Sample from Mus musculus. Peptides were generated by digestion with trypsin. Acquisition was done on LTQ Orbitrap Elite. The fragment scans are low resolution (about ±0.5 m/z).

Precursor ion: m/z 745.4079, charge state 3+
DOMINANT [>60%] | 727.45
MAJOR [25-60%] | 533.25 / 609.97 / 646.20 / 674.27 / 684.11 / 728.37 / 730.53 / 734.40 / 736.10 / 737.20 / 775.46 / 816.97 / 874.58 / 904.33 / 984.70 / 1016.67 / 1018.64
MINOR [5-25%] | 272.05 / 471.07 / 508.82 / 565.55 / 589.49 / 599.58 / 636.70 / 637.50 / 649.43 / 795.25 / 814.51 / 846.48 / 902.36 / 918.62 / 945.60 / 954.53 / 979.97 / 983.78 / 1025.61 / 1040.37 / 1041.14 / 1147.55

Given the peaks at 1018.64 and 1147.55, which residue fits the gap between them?
The distance between the peaks is 128.91, which fits the residue mass of glutamate (E), 129.04.

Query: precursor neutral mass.
M = (m/z − 1.00728) × 3 = 2233.202 Da.

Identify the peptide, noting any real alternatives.
#1 LASQAK(+8.01)PAAVAAENEEIGAHIK(+8.01) (confident)

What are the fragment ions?
  272.05 b3
  471.07 b5
  508.82 b11++
  533.25 y5
  589.49 b6-H2O
  609.97 y11++
  646.20 y6
  684.11 y20+++
  730.53 y14++ or b15++
  775.46 y7 or b8
  795.25 b16++
  814.51 y16++
  846.48 b9
  904.33 y8
  945.60 b10
  1016.67 b11
  1018.64 y9
  1025.61 y20++
  1040.37 b21++
  1147.55 y10